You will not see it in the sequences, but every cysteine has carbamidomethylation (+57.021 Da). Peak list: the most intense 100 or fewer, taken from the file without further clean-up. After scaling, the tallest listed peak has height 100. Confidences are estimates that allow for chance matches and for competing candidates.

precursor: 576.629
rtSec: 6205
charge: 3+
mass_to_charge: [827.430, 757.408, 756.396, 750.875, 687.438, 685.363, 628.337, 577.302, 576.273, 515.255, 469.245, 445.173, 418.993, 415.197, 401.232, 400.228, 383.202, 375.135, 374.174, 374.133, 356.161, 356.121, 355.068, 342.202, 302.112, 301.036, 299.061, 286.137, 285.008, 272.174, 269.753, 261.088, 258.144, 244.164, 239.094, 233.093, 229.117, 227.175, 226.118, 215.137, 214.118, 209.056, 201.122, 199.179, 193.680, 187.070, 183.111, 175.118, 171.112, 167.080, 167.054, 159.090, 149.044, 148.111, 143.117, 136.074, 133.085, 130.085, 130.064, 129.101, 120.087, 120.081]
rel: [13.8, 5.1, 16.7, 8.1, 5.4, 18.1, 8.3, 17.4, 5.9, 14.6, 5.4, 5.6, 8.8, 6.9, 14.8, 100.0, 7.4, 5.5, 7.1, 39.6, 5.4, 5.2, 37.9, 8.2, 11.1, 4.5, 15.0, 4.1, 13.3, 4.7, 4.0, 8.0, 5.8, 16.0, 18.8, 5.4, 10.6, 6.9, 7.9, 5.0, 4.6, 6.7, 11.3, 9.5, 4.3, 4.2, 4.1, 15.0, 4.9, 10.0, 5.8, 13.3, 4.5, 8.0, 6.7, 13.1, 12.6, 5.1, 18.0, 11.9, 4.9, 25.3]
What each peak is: 159.09 immonium W, 175.12 y1, 233.09 a2, 261.09 b2, 286.14 int(GID), 342.20 int(LID), 356.16 b3-H2O, 374.17 b3, 383.20 y3-NH3, 400.23 y3, 401.23 y3 iso1, 415.20 int(IDW), 469.25 b4-H2O, 515.26 y4, 628.34 y5, 685.36 y6, 756.40 y7, 827.43 y8
Ranking:
1) EMLIDWLAAGIDPQR, 99%
Modified residues: none; Chemical formula: C77H122N20O23S; Share of listed intensity explained: 38%; Bonds covered: 9 of 14; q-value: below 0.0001; Protein match: Tryptophan--tRNA ligase (trpS, A0A0K2GHJ2); Residues: 65-79; Residues the ladder does not order: E1-M2, I4-L7, P13-Q14

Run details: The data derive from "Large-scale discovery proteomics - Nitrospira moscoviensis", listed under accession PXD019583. Sample origin: Nitrospira moscoviensis. Sample details: run type: fraction series; strain: M-1; genome: NZ_CP011801.1; material: cells; medium: NOB mineral salts medium with nitrite; setting: membrane bioreactor, steady state; extract: soluble protein fraction, high pH reversed-phase fractionated; fraction: high pH fraction 6. The proteins underwent trypsin digestion. Which instrument? Q Exactive.